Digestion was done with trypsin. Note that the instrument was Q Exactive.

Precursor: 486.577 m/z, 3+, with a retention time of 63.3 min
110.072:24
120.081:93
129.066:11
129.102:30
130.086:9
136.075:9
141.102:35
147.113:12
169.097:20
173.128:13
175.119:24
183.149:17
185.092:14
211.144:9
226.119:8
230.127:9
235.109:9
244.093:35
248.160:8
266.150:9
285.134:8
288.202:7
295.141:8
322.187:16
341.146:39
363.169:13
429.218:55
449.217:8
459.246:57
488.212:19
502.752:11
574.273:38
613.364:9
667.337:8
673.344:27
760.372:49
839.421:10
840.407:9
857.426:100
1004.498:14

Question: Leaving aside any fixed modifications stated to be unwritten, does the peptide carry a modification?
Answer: None.

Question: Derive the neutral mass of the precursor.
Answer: The value is 1456.709 Da, the product of (m/z − 1.00728) and 3.

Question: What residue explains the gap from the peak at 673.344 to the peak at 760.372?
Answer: They sit 87.028 apart, and that matches serine (S) (residue mass 87.032).

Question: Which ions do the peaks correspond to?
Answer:
ion	m/z
immonium H	110.072
immonium F	120.081
int(AG)	129.066
int(PA-28)	141.102
int(PA)	169.097
y1	175.119
a2	183.149
int(PS)	185.092
b2	211.144
int(PAG)	226.119
y3^2	230.127
int(AGD)	244.093
int(HF)	285.134
y2	322.187
int(PAGD)	341.146
y7^2	429.218
y3	459.246
int(PAGDF)	488.212
y8^2	502.752
y4	574.273
y5	673.344
y6	760.372
y7-18	839.421
y7-17	840.407
y7	857.426
y8	1004.498

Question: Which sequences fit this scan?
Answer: LPAGDFPSVDHFR, secure

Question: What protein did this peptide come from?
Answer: EH domain-containing protein 1-like (A0A3Q7JJG3), residues 493 to 505.

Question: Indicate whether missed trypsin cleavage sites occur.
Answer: No.

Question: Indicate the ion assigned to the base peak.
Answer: The peak at m/z 857.426 comes from y7, that is, the last 7 residues (PSVDHFR), charge 1+.

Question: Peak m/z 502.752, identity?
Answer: The m/z 502.752 peak is y8^2, meaning the last 8 residues (FPSVDHFR), charge 2+.